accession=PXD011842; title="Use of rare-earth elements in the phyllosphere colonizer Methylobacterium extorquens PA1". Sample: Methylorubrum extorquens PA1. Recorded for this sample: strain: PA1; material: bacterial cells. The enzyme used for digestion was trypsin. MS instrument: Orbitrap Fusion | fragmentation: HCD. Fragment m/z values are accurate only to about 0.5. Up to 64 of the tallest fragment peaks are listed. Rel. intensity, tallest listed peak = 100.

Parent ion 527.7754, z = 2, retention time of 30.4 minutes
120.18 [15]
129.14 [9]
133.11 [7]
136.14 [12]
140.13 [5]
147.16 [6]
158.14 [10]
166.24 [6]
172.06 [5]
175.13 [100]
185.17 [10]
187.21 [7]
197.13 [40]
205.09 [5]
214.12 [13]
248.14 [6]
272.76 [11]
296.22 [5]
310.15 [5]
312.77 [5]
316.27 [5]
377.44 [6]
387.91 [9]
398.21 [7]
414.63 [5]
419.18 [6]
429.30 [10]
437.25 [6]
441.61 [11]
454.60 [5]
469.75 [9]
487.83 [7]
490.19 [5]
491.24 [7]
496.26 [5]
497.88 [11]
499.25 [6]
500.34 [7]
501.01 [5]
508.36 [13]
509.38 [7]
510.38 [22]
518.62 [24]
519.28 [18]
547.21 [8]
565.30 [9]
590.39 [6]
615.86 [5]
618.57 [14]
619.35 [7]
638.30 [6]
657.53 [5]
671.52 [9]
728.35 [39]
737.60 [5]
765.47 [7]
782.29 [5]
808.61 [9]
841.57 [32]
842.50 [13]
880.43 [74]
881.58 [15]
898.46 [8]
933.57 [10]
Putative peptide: GRLGYAFDR, probability 99%
Modified residues: none
Formula: C47H71N15O13
Error: +0.6 ppm
Observed mass: 1053.536 Da
Order not fixed by the main ion series: G4-Y5
Peak identities:
120.18 [15] "immonium F"
129.14 [9] "unknown"
133.11 [7] "unknown"
136.14 [12] "immonium Y"
140.13 [5] "unknown"
147.16 [6] "unknown"
158.14 [10] "y1-NH3"
166.24 [6] "unknown"
172.06 [5] "unknown"
175.13 [100] "y1"
185.17 [10] "unknown"
187.21 [7] "unknown"
197.13 [40] "b2-NH3"
205.09 [5] "unknown"
214.12 [13] "b2"
248.14 [6] "unknown"
272.76 [11] "unknown"
296.22 [5] "unknown"
310.15 [5] "b3-NH3"
312.77 [5] "unknown"
316.27 [5] "unknown"
377.44 [6] "unknown"
387.91 [9] "unknown"
398.21 [7] "unknown"
414.63 [5] "unknown"
419.18 [6] "y3-H2O"
429.30 [10] "unknown"
437.25 [6] "y3"
441.61 [11] "unknown"
454.60 [5] "unknown"
469.75 [9] "unknown"
487.83 [7] "unknown"
490.19 [5] "unknown"
491.24 [7] "y4-NH3"
496.26 [5] "unknown"
497.88 [11] "unknown"
499.25 [6] "y8(2+)"
500.34 [7] "unknown"
501.01 [5] "unknown"
508.36 [13] "y4"
509.38 [7] "unknown"
510.38 [22] "unknown"
518.62 [24] "prec-H2O(2+)"
519.28 [18] "unknown"
547.21 [8] "b5"
565.30 [9] "unknown"
590.39 [6] "a6"
615.86 [5] "unknown"
618.57 [14] "unknown"
619.35 [7] "unknown"
638.30 [6] "unknown"
657.53 [5] "unknown"
671.52 [9] "unknown"
728.35 [39] "y6"
737.60 [5] "unknown"
765.47 [7] "b7"
782.29 [5] "unknown"
808.61 [9] "unknown"
841.57 [32] "y7"
842.50 [13] "y7+i"
880.43 [74] "b8"
881.58 [15] "b8+i"
898.46 [8] "unknown"
933.57 [10] "unknown"